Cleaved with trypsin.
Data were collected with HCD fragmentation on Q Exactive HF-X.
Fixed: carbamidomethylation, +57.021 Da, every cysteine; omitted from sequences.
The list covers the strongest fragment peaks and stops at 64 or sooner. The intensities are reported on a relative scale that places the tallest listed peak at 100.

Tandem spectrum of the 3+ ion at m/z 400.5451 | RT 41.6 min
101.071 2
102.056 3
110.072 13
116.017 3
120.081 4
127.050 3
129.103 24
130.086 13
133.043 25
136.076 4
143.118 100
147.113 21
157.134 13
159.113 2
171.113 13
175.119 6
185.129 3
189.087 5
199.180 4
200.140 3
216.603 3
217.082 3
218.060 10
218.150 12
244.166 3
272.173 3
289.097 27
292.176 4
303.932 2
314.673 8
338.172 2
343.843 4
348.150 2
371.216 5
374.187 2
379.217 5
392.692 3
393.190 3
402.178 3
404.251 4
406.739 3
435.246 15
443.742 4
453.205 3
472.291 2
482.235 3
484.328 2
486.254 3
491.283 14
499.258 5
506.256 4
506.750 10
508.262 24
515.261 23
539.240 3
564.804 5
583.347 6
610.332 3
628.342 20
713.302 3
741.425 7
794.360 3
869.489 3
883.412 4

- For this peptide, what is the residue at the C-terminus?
  The residue is lysine (K).

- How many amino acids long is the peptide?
  It contains 12 residues.

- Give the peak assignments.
  a2 (143.118), internal CGA (289.097), Imm-C(cam) (133.043), y1-H2O (129.103), y10²⁺ (515.261), y1 (147.113), y6 (628.342), y9²⁺ (435.246), y5 (491.283), b2 (171.113), Imm-H (110.072), y1-NH3 (130.086), internal AI-CO (157.134), y2 (218.150), internal CG (218.060), y10-NH3²⁺ (506.750), y6²⁺ (314.673), y7 (741.425), y7²⁺ (371.216), y10³⁺ (343.843), y4 (404.251), y10-H2O²⁺ (506.256), b9 (883.412), y8²⁺ (406.739), y2-H2O (200.140), internal AI (185.129), internal LCGA (402.178), y6-H2O (610.332), y9 (869.489), y3²⁺ (159.113)

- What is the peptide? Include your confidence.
  GLCGAIHSSVAK 99%